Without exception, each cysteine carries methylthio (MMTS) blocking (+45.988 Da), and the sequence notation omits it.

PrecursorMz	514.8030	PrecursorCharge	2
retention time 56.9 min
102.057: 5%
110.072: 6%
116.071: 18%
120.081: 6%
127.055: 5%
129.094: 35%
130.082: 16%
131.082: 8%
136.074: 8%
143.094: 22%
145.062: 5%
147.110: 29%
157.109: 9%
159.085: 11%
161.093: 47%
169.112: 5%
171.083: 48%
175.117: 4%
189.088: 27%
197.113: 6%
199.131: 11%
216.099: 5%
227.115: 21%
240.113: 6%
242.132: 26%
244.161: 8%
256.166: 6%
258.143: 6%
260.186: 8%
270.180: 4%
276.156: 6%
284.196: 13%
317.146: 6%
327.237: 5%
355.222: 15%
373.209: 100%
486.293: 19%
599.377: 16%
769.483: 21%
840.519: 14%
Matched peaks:
147.110,y1
276.156,y2
373.209,y3
486.293,y4
599.377,y5
769.483,y7
840.519,y8
189.088,b2
317.146,b4
258.143,y2-18
161.093,a2
216.099,SAG internal
284.196,GIL internal
Best candidate: TSAGILLPEK, probability 99%
Chemical formula: C46H81N11O15
Theoretical neutral mass: 1027.5914 Da
Mass error: +0.1 ppm
Cleavages seen: 8 of 9
Measured neutral mass: 1027.591 Da
Order not shown by the fragments: T1-S2

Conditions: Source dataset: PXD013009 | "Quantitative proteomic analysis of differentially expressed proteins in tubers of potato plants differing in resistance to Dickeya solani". Source organism: Solanum tuberosum. Conditions of this sample: material: tuber tissue. Proteins were digested with trypsin. The spectra were recorded on Q Exactive.